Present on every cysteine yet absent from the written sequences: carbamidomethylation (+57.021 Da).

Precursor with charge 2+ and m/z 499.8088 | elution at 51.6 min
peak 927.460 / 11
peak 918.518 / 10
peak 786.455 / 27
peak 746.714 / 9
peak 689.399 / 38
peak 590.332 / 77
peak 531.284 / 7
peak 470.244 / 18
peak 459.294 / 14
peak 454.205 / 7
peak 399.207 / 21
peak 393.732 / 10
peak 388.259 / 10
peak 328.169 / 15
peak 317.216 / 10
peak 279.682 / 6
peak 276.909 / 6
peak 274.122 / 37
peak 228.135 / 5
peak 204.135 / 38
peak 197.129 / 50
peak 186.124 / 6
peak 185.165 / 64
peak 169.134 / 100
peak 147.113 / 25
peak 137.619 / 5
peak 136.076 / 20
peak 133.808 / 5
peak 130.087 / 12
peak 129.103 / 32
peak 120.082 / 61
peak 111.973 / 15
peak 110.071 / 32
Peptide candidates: {"VLPVMAALGK": "99%"}
PTMs: none; Calculated mass: 997.5994 Da; Error: +3.6 ppm; Explained intensity: 75%; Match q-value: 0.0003; Observed mass: 997.603 Da
Peak identities:
peak 927.460 / 11 "unassigned"
peak 918.518 / 10 "unassigned"
peak 786.455 / 27 "y8"
peak 746.714 / 9 "unassigned"
peak 689.399 / 38 "y7"
peak 590.332 / 77 "y6"
peak 531.284 / 7 "unassigned"
peak 470.244 / 18 "int. PVMAA"
peak 459.294 / 14 "y5"
peak 454.205 / 7 "unassigned"
peak 399.207 / 21 "int. PVMA"
peak 393.732 / 10 "y8(2+)"
peak 388.259 / 10 "y4"
peak 328.169 / 15 "int. PVM"
peak 317.216 / 10 "y3"
peak 279.682 / 6 "unassigned"
peak 276.909 / 6 "unassigned"
peak 274.122 / 37 "int. MAA"
peak 228.135 / 5 "unassigned"
peak 204.135 / 38 "y2"
peak 197.129 / 50 "int. PV"
peak 186.124 / 6 "y2-H2O"
peak 185.165 / 64 "a2"
peak 169.134 / 100 "int. PV-CO"
peak 147.113 / 25 "y1"
peak 137.619 / 5 "unassigned"
peak 136.076 / 20 "unassigned"
peak 133.808 / 5 "unassigned"
peak 130.087 / 12 "y1-NH3"
peak 129.103 / 32 "y1-H2O"
peak 120.082 / 61 "unassigned"
peak 111.973 / 15 "unassigned"
peak 110.071 / 32 "unassigned"

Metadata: Experimental condition: organism: Treponema pedis; material: cell pellet. Enzymatic digestion was performed using trypsin. MS used: Q Exactive.